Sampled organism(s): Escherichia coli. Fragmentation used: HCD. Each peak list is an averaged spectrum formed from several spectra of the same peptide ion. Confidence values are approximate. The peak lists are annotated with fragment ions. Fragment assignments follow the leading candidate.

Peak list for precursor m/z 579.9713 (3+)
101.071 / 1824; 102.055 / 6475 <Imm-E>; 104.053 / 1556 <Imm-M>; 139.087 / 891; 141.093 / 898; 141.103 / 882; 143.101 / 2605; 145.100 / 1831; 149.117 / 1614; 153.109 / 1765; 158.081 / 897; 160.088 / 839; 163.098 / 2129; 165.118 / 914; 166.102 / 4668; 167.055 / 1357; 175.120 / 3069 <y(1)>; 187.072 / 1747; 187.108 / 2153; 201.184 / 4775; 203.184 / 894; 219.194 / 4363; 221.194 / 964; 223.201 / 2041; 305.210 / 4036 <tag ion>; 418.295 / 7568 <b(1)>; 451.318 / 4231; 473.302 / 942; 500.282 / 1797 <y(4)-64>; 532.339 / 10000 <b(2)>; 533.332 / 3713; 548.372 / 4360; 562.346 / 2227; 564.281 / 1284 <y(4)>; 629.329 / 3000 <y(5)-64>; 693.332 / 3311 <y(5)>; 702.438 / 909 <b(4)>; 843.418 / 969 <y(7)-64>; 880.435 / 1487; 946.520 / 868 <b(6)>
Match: (itraq8)-LNIGEDVEEM(ox)LR (confident, 99%)
Mods: an iTRAQ 8-plex tag on the N-terminus and oxidation on M10 | Calculated monoisotopic mass: 1736.8922 Da | Intensity explained: 44% | Protein match: Bacterioferritin (bfr, P0ABD3) | Location: 77-88 | Taxon: Escherichia coli | Order not shown by the fragments: I3-G4, E5-D6, E9-L11